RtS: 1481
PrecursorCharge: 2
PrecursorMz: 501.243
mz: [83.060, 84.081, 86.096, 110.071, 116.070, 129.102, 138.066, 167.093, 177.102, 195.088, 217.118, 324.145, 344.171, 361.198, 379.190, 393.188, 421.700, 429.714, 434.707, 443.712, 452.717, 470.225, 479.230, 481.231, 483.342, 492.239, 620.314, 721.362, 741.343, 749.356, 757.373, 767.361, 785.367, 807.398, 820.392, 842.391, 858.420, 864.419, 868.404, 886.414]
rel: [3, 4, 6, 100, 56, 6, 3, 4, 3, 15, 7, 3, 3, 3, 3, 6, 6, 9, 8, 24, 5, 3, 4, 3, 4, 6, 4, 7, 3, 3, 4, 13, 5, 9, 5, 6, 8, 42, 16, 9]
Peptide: HGFREGTTP
Assignment confidence: 95%
Formula: C43H64N14O14 | Calculated mass: 1000.4726 Da | Backbone bonds with an ion: 4 of 8 | Source protein: Large ribosomal subunit protein eL37 (RPL37, P61927) | Residues: 76-84 | Protein's organism: Homo sapiens | Measured neutral mass: 1000.471 Da | Residues whose order the peaks leave open: F3-T7
Annotation:
Imm-H 110.071
y1 116.070
y8 864.419
b8^2+ 443.712
b8-18 868.404
b2 195.088
b7-18 767.361
y7 807.398
b8 886.414
a8 858.420
b8-18^2+ 434.707
y2 217.118
prec-18^2+ 492.239
b7^2+ 393.188
b7 785.367
a2 167.093
a7 757.373
int GFR 361.198
b4-17 481.231
b3-18 324.145

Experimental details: The material is from Homo sapiens. Recorded for this sample: run type: fraction series; strain: SK-N-MC expressing HLA-A*02:01; material: cells; health: Ewing sarcoma; treatment: interferon gamma; dose: 100 IU/mL; time: 24 h; extract: HLA class I peptides (bb7.2 immunoprecipitation); fraction: 10. Data were acquired on peptides that had not been treated with a protease. MS/MS on Orbitrap Fusion, fragmentation by HCD.